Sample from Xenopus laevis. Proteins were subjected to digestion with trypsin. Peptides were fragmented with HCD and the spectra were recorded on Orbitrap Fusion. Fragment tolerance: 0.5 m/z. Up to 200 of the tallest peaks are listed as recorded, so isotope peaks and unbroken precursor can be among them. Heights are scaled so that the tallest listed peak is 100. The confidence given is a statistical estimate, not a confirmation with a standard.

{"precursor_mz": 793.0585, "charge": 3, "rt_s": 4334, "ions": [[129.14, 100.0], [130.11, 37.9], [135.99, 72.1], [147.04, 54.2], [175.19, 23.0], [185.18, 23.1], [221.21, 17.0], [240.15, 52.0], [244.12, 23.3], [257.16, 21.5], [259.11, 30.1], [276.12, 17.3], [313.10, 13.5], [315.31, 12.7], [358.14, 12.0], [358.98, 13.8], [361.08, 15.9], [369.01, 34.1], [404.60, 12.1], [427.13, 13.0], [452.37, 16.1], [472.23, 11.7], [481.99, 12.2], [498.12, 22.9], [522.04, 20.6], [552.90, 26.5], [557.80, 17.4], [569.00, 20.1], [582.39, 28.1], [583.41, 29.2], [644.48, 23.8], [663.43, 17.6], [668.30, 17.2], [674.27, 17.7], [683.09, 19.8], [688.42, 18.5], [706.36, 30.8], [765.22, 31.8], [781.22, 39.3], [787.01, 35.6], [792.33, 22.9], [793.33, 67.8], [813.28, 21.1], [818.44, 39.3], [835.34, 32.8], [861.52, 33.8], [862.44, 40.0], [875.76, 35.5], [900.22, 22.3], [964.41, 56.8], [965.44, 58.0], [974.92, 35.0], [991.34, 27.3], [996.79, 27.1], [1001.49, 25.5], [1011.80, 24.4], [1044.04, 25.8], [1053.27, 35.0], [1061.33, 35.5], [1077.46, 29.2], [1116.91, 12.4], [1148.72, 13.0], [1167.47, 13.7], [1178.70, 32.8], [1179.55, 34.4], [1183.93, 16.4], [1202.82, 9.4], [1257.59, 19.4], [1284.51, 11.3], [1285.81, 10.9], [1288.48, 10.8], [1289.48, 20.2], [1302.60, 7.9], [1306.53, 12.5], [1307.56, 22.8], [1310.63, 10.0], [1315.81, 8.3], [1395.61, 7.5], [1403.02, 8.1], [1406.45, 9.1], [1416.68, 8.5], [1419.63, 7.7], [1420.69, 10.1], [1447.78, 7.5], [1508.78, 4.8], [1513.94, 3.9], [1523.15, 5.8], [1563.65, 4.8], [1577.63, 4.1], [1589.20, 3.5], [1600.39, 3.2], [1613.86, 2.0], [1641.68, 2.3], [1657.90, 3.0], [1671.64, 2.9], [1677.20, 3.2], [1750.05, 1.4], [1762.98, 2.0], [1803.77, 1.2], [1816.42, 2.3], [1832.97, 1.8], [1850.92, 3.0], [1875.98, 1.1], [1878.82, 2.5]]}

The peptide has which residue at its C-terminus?
Lysine (K)

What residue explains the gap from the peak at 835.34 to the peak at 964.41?
Peak-to-peak difference 129.07; matches glutamate (E), residue mass 129.04.

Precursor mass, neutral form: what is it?
Subtract 1.00728 from the m/z and multiply the result by 3: 2376.154 Da.

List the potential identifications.
QQEELDSLKQTIEESEETLK
Est. probability: 0.99

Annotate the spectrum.
147.04 is y1; 361.08 is y3; 706.36 is y6; 835.34 is y7; 964.41 is y8; 1077.46 is y9; 1178.70 is y10; 1306.53 is y11; 875.76 is y15 2+; 996.79 is y17 2+; 1061.33 is y18 2+; 257.16 is b2; 1671.64 is b14; 1416.68 is y12-H2O; 498.12 is b4-NH3; 813.28 is b7-NH3; 1395.61 is b12-H2O; 358.14 is a3; 129.14 is y1-H2O or b2 2+; 472.23 is y4-H2O or b8 2+; 787.01 is prec-H2O 3+

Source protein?
Structural maintenance of chromosomes protein 2 (smc2, P50533), residues 742 to 761 (shared; other genes: 1).

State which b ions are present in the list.
b2 and b14.

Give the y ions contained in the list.
y1, y3, y6, y7, y8, y9, y10, y11, y15, y17 and y18.

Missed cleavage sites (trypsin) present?
Yes: after K9 (1 in all).